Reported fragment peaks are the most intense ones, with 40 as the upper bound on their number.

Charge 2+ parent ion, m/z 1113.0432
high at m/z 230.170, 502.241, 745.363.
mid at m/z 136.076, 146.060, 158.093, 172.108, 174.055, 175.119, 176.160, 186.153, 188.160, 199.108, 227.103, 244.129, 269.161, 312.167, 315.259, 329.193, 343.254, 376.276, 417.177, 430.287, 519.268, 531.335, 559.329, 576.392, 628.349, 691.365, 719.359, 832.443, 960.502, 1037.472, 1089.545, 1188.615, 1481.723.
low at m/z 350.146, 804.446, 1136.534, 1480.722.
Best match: [TMT6plex]-LSEC[Carbamidomethyl]LQEVYEPEW[Trp->Kynurenin]PGR
How sure: 90%
Chemical formula: C95[13C]4H150N23[15N]O32S
Mass error: +2.0 ppm
Bonds covered: 12 of 15
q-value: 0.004
Species: Mus musculus
Order not fixed by the main ion series: Y9-E10, P11-E12, P14-G15
Fragment assignments:
ion	m/z
cleaved tag	230.170
y4-NH3	502.241
y6	745.363
b1	343.254
y3	329.193
a1	315.259
y4	519.268
b3	559.329
b2	430.287
y1	175.119
b4	719.359
y3-NH3	312.167
b7	1089.545
b6	960.502
a4	691.365
a3	531.335
b5	832.443
internal EP	227.103
b8	1188.615
y1-NH3	158.093
internal PEW[Trp->Kynurenin]	417.177
immonium Y	136.076
y8	1037.472
b10 M+1	1481.723
internal EP-CO	199.108
b10	1480.722
a5	804.446
y9	1136.534

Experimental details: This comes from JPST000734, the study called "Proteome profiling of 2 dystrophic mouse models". Derived from Mus musculus. Sample conditions: strain: C57BL/6 background; material: tibialis anterior muscle; health: mixed: healthy and Duchenne muscular dystrophy models; time: 16 weeks of age; multiplexed genotypes: wild type, mdx, mdx52 (3 mice each); fraction: IEF fraction 26. The proteins underwent trypsin digestion. Acquired on Q Exactive with HCD.